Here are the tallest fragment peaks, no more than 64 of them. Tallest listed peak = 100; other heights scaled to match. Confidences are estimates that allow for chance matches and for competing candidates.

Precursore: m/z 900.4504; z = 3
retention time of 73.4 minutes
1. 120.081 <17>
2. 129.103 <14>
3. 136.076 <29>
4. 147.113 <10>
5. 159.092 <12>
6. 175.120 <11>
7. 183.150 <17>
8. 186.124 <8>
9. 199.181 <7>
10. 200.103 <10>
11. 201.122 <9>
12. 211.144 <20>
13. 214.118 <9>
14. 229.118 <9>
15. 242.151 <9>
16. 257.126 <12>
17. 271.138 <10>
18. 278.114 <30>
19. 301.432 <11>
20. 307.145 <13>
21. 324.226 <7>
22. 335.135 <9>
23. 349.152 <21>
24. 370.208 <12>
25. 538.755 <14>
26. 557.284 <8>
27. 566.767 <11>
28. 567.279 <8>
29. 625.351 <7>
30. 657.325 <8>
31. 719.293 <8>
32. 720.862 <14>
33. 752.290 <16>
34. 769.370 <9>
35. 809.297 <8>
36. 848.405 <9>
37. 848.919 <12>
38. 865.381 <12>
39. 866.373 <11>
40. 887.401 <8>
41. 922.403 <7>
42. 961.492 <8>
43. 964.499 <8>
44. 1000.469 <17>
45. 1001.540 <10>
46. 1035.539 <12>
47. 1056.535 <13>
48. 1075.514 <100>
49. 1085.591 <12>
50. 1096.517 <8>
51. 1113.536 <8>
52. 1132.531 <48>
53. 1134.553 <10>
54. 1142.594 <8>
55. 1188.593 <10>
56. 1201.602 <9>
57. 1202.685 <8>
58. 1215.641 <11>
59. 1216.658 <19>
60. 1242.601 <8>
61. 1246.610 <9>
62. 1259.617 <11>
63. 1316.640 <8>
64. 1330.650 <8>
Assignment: YNAPD(+57.02)TPALLQQAALPLLTNDDC(+57.02)K - 70%; another sequence or form - 30%
Peak identities: 129.10 (y1-H2O) | 136.08 (imm. Y) | 147.11 (y1) | 183.15 (int LP-CO) | 200.10 (int QA) | 211.14 (int LP) | 242.15 (int LQ) | 257.13 (int QQ) | 271.14 (int QAA) | 278.11 (b2) | 307.15 (y2) | 324.23 (int LPL) | 349.15 (b3) | 370.21 (int LQQ) | 657.33 (y12-NH3^2) | 719.29 (b6) | 720.86 (y13-H2O^2) | 752.29 (y6) | 865.38 (y7) | 887.40 (b8) | 1000.47 (b9) | 1075.51 (y9) | 1096.52 (b10-NH3) | 1113.54 (b10) | 1188.59 (y10) | 1242.60 (y11-NH3) | 1259.62 (y11) | 1330.65 (y12)

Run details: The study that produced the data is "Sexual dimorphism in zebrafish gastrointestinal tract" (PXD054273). The sample derives from Danio rerio. The sample: material: gastrointestinal tract. Digested with trypsin. Instrument: Q Exactive HF; fragmentation: HCD.